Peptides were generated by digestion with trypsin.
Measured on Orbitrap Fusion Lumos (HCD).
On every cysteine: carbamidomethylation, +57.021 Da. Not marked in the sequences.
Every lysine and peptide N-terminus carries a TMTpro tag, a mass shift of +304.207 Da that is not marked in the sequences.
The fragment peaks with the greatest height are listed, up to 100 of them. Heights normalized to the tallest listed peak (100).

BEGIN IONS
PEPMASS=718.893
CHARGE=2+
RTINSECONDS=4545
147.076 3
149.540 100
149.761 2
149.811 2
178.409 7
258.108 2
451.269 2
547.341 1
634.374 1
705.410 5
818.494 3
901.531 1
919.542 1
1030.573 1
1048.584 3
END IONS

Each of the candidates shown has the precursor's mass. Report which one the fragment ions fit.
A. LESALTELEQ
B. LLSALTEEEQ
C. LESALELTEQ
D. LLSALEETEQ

A = LESALTELEQ.

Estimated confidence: confident
Interpreted peaks: 705.410 b4, 818.494 b5, 1048.584 b7, 147.076 y1, 258.108 y2-H2O, 901.531 b6-H2O, 919.542 b6, 1030.573 b7-H2O, 547.341 b2, 634.374 b3